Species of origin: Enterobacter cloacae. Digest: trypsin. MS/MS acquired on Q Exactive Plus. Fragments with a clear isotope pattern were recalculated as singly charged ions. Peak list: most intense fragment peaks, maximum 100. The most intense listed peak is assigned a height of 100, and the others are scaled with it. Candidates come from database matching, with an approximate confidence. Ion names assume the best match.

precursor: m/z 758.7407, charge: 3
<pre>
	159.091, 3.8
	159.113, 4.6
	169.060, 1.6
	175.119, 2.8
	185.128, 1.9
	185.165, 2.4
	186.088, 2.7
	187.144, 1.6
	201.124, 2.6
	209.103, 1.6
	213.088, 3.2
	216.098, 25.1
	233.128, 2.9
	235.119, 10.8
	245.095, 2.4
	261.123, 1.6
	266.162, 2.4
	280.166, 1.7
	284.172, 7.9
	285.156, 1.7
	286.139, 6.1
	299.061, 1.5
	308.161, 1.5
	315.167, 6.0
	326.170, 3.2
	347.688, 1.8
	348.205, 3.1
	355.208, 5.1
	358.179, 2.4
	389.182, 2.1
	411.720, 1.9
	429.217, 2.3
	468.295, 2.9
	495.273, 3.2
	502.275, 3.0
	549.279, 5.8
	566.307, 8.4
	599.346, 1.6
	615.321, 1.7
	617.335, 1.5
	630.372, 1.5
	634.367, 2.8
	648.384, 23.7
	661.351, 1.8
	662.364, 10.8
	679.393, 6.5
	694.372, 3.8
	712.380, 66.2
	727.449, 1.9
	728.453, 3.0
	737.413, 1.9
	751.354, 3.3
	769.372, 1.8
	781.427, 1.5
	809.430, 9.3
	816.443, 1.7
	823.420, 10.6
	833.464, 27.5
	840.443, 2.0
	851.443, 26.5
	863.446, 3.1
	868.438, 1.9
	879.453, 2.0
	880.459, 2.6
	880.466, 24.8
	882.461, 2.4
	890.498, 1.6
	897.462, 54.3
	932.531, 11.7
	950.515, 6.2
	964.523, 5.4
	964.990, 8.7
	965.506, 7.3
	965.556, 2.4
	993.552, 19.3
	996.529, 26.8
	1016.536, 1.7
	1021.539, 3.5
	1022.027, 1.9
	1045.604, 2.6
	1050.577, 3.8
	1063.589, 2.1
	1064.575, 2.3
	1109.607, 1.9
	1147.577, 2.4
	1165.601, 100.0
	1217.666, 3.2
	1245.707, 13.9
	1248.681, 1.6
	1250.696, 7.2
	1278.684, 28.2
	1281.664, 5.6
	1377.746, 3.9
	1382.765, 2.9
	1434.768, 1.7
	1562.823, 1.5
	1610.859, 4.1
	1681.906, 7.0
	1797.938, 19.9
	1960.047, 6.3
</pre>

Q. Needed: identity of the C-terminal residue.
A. That is lysine (K).

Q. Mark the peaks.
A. 185.128 [internal-AI]; 186.088 [internal-GQ]; 209.103 [internal-AH]; 216.098 [b2]; 235.119 [internal-PH]; 245.095 [internal-PM(ox)]; 266.162 [y2-H2O]; 284.172 [y2]; 285.156 [internal-VGQ]; 286.139 [internal-IGD]; 315.167 [b3]; 348.205 [internal-PHI]; 355.208 [y3]; 358.179 [internal-PM(ox)L]; 429.217 [internal-PM(ox)LA]; 468.295 [y4]; 495.273 [internal-PHIF]; 549.279 [b5]; 566.307 [internal-PHIFA]; 615.321 [y5]; 634.367 [a6]; 648.384 [y6-CH4SO]; 662.364 [b6]; 679.393 [internal-PHIFAI]; 712.380 [y6]; 809.430 [b7]; 823.420 [y7-NH3]; 833.464 [y8-CH4SO]; 840.443 [y7]; 863.446 [b8-NH3]; 880.466 [b8]; 897.462 [y8]; 932.531 [y9-CH4SO]; 965.556 [a9]; 993.552 [b9]; 996.529 [y9]; 1021.539 [y19-NH3^2]; 1050.577 [b10]; 1109.607 [y10]; 1147.577 [b11-H2O]; 1165.601 [b11]; 1217.666 [y12-CH4SO]; 1250.696 [a12]; 1278.684 [b12]; 1281.664 [y12]; 1377.746 [b13]; 1434.768 [b14]; 1562.823 [b15]; 1960.047 [y18]

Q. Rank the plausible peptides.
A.
1. TNVPHIFAIGDIVGQPM(ox)LAHK - 0.99

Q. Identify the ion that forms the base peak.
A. At m/z 1165.601: b11, corresponding to the first 11 residues (TNVPHIFAIGD), charge 1+.

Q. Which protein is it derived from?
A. Dihydrolipoyl dehydrogenase (lpdA, A0A7H8UKG2), residues 303 to 323; it is shared, with other genes numbering 2.